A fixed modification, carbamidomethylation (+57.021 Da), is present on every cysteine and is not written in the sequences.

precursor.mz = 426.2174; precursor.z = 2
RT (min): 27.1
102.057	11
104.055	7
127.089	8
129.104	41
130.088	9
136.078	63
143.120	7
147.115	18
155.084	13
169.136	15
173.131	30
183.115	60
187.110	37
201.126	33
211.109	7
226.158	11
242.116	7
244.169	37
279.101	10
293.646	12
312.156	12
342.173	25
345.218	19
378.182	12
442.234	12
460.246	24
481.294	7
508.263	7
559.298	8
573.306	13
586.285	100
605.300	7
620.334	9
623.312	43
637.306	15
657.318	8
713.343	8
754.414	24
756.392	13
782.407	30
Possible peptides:
  EVYDTPK (near certain)
Theoretical neutral mass: 850.4072 Da | Cleavages seen: 5 of 6 | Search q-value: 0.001 | Neutral mass: 850.420 Da | Residues whose order the peaks leave open: E1-V2
Assignments: [(102.057, "a(1)"), (129.104, "y(1)-H2O"), (130.088, "y(1)-NH3"), (136.078, "imm(Y)"), (147.115, "y(1)"), (201.126, "a(2)"), (211.109, "b(2)-H2O"), (226.158, "y(2)-H2O"), (244.169, "y(2)"), (312.156, "y(5)^2"), (345.218, "y(3)"), (442.234, "y(4)-H2O"), (460.246, "y(4)"), (605.300, "y(5)-H2O"), (623.312, "y(5)")]

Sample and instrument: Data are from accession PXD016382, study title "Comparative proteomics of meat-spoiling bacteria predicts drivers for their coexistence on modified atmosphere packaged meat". Recorded for this sample: material: bacterial cells; medium: meat simulation medium; time: exponential growth phase. For digestion, trypsin was used. Acquired on Q Exactive HF-X with HCD.